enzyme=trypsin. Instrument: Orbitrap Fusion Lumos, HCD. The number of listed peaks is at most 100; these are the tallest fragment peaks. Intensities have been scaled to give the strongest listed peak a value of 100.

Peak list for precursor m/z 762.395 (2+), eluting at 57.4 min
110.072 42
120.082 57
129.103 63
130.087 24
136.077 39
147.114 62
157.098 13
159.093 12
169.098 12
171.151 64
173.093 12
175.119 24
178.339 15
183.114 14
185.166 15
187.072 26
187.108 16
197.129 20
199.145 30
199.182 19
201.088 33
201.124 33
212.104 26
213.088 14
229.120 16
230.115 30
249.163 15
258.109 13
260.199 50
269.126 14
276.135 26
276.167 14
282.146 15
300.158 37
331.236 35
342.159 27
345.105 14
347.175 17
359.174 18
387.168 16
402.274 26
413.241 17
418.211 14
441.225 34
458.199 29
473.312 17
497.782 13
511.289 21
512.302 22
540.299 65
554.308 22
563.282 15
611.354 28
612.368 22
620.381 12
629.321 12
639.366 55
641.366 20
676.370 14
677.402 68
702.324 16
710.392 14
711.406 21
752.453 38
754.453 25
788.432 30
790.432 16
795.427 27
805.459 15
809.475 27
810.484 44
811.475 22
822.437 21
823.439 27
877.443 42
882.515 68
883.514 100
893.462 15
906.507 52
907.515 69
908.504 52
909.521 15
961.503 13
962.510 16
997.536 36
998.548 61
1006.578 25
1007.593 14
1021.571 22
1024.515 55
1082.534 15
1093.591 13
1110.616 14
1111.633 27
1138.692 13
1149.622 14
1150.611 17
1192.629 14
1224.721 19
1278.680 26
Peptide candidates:
- GVETLFSNISAETR [probable]
Molecular formula: C65H106N18O24; Calculated mass: 1522.7627 Da; Intensity explained: 12%; Cleavages seen: 7 of 13; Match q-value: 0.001; Observed mass: 1522.775 Da; Residues whose order the peaks leave open: G1-V2, E3-L5, S7-N8, S10-E12
Ions assigned: 129.103 a_2+ | 120.082 imm(F) | 1024.515 y_9+ | 877.443 y_8+ | 175.119 y_1+ | 962.510 b_9+ iso1 | 563.282 y_5+ | 676.370 y_6+ | 276.167 y_2+ | 961.503 b_9+ | 157.098 b_2+